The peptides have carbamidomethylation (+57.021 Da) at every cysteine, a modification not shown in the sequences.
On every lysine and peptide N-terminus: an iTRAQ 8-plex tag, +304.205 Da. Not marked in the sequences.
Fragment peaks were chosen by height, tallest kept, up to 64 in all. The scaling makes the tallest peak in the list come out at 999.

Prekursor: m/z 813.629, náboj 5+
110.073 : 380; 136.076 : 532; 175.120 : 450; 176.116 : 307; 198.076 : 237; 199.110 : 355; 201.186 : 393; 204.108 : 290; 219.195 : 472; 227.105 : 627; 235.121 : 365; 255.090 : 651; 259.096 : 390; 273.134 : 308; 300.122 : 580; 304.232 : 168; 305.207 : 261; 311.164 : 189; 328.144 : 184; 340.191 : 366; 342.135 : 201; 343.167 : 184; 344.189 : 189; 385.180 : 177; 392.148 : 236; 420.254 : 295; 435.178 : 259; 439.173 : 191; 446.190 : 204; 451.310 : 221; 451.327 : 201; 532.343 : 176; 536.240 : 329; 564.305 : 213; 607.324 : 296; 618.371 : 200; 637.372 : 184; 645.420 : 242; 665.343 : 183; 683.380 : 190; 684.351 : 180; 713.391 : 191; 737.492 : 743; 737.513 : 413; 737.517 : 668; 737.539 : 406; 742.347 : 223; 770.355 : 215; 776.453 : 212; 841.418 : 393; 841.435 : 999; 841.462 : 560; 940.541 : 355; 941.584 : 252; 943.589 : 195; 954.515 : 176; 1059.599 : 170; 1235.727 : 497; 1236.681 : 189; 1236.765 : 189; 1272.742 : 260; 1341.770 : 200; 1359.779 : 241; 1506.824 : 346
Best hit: KPPPEDSFMGAPSDYSLPELTELLPHGFLDR - 0.90
Modifications: only the fixed ones; Explained intensity: 26%; Bonds covered: 8 of 30; Precursor neutral mass: 4063.109 Da
Peak labels: [(110.073, "immonium H"), (136.076, "immonium Y"), (175.120, "y1"), (300.122, "int PSD"), (536.240, "int PPPED"), (607.324, "y5"), (737.513, "b1"), (841.435, "y7"), (954.515, "y8"), (1272.742, "b6"), (1341.770, "b7-H2O"), (1359.779, "b7"), (1506.824, "b8")]

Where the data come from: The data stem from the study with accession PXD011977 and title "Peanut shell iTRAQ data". Species sampled: Arachis hypogaea. Sample conditions: run type: fraction series; material: shell; extract: high-pH reversed-phase peptide fraction; itraq channels: mixed treatment conditions. Protein cleavage by trypsin. What were the spectra measured on? TripleTOF 5600.